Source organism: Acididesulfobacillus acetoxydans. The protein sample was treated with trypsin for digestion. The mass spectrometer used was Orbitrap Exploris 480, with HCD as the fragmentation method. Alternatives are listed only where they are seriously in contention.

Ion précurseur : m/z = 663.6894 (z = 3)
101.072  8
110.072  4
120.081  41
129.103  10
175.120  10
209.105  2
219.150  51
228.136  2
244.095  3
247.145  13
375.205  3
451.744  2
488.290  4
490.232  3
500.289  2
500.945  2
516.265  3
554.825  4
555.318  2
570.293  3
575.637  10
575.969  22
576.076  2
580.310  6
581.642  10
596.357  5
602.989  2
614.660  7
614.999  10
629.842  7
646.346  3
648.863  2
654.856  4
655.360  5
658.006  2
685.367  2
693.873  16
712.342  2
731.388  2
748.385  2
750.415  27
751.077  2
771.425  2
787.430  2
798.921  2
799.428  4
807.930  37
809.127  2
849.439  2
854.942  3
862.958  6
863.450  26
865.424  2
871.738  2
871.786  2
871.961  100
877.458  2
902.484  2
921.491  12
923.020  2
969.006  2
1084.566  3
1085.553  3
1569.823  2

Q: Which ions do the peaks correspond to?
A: y1 175.120 | y4 488.290 | y7 902.484 | y7²⁺ 451.744 | y8²⁺ 516.265 | y9²⁺ 580.310 | y10²⁺ 629.842 | y11²⁺ 693.873 | y12²⁺ 750.415 | y13²⁺ 807.930 | y14²⁺ 871.961 | y14³⁺ 581.642 | y15²⁺ 921.491 | b2 247.145 | b3 375.205 | b4 490.232 | y11-NH3²⁺ 685.367 | y13-H2O²⁺ 798.921 | y14-H2O²⁺ 862.958 | y14-NH3²⁺ 863.450 | a2 219.150 | precursor-NH3³⁺ 658.006 | int(VQ) 228.136 | int(QD) 244.095 | immonium Q 101.072 | immonium F 120.081

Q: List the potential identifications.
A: {"FVQDLQVKEREEALER": "confident"}